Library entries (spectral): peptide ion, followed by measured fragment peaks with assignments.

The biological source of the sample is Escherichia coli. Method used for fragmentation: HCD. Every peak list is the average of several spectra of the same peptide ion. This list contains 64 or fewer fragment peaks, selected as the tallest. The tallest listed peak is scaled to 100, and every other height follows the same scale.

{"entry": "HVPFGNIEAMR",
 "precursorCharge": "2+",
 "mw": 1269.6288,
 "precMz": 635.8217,
 "m_z": [101.071,102.055,104.053,110.072,114.938,114.946,115.087,120.081,122.071,129.102,130.086,136.076,138.066,141.066,141.102,143.118,147.113,150.066,157.097,157.133,158.092,159.077,159.092,164.118,166.061,167.093,169.097,169.133,170.060,171.113,173.128,175.119,177.102,183.113,183.149,185.128,185.165,187.072,187.144,192.113,195.088,197.128,201.123,209.140,215.139,217.082,217.134,220.108,237.135,245.128,251.150,288.203,377.195,416.192,517.758,750.387,790.387,862.478,937.455,963.528,1016.498,1017.485,1034.508,1076.613],
 "I": [3,5,2,51,2,4,1,10,3,13,5,12,7,1,2,3,9,3,2,3,2,2,7,11,4,10,2,2,6,2,1,14,7,2,3,2,3,2,4,4,30,3,7,100,4,2,3,1,65,2,2,2,4,2,4,3,4,6,5,15,2,3,87,13],
 "assignment": ["","E immonium","M immonium","H immonium","","","","F immonium","","","","","","","","","","","","","y1-NH3","","","","","","","int VP-CO","","","","y1","","","","","","","","","","int VP","","a2","","","int PF-CO","","b2","int PF","","","y3","int PFGN","y9(2+)","","y7","","y8","","y9-H2O","y9-NH3","y9",""]}
Match confidence: 0.99

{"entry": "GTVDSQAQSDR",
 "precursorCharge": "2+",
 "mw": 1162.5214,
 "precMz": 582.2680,
 "m_z": [100.706,100.712,110.072,113.071,120.081,128.669,129.103,131.082,136.076,141.066,144.167,147.113,159.076,169.097,173.128,175.119,177.367,201.124,204.135,212.104,214.645,215.104,227.087,230.115,238.519,240.133,290.147,303.180,351.202,353.208,355.163,377.177,418.196,424.249,444.691,460.955,487.228,505.237,511.285,519.243,539.295,549.025,564.304,568.427,576.273,704.332,705.347,791.364,887.454,888.385,889.383,906.388,911.571,963.542,1005.464],
 "I": [3,4,4,8,4,3,16,22,6,7,3,11,32,3,6,34,3,5,15,6,4,14,4,4,3,30,4,4,13,12,4,30,4,6,3,20,4,31,5,17,4,8,14,3,66,24,6,70,4,7,12,100,3,4,27],
 "assignment": ["","","","","","","","a2","","b2-H2O","","","b2","","int TV-CO","y1","","int TV","","","","int VD","","","","b3-H2O","y2","","","","b4-H2O","y3","","","y8-H2O(2+)","","y4-H2O","y4","","","","","","","y5","y6","y6 isotope","y7","","y8-H2O","","y8","","","y9"]}
Match confidence: 0.99

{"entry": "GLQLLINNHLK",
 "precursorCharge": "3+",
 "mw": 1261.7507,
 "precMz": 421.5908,
 "m_z": [101.071,102.055,104.053,110.072,120.081,129.066,129.102,130.065,130.086,136.076,141.066,143.118,147.113,157.134,159.092,169.133,171.113,175.119,183.113,187.144,196.144,197.128,199.180,201.123,214.155,215.139,223.107,223.155,224.139,225.123,228.134,251.150,252.109,260.197,299.171,310.212,337.223,338.207,348.142,349.125,365.193,366.152,369.716,394.233,397.255,408.229,412.255,426.258,434.215,451.241,462.210,494.273,511.299,537.824,564.324,608.315,625.341,636.311,678.394,721.399,738.425,815.452,834.483,851.509],
 "I": [22,5,3,24,14,4,11,2,8,16,4,100,12,3,3,4,19,6,2,14,10,16,25,3,15,4,2,3,7,3,2,6,4,8,5,2,3,4,2,2,2,7,3,2,6,2,2,3,1,4,2,2,5,3,4,7,22,2,3,3,18,2,2,9],
 "assignment": ["Q immonium","","","H immonium","","","y1-H2O","","y1-NH3","","","a2","y1","","","","b2","","","","","","","","","","","int HL-CO","","","int IN","int HL","int NH","y2","b3","","","","","","int NHL","int NNH","y6(2+)","","y3","","b4","y7(2+)","","","","y4-NH3","y4","","","y5-NH3","y5","","","y6-NH3","y6","","y7-NH3","y7"]}
Match confidence: 0.99

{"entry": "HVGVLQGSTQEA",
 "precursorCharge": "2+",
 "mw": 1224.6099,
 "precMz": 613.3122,
 "m_z": [101.071,102.055,110.071,112.087,113.071,119.082,120.081,124.039,129.066,129.102,130.086,136.076,141.066,147.113,153.066,155.082,158.093,166.062,171.077,173.092,175.119,181.098,186.088,187.108,195.089,197.129,198.088,201.087,204.135,209.092,209.140,210.088,212.103,213.087,215.139,218.150,230.114,237.135,240.098,241.082,242.150,253.659,258.109,272.173,276.146,285.135,294.156,312.120,317.687,329.146,346.198,356.158,365.230,393.225,478.315,506.309,523.335,584.300,634.368,680.289,691.391,760.414,778.422,861.460],
 "I": [41,30,100,9,10,9,26,14,10,51,29,31,12,42,11,11,11,10,11,7,59,11,9,8,16,8,7,70,12,12,51,10,11,11,13,16,25,54,9,23,18,8,13,7,10,12,22,8,14,16,9,7,23,63,13,57,12,25,26,25,25,16,13,14],
 "assignment": ["Q immonium","E immonium","H immonium","","","","","","","","","","","","","","int QG-CO","","","","","","int QG","","","","","y2-H2O","","","a2","","int TQ-H2O","","","","int TQ","b2","int QE-H2O","","int LQ","","int QE","","b3-H2O","","b3","","b6(2+)","y3-H2O","b7(2+)","","a4","b4","a5","b5","","","b6","","b7","b8-H2O","b8","b9-H2O"]}
Match confidence: 0.99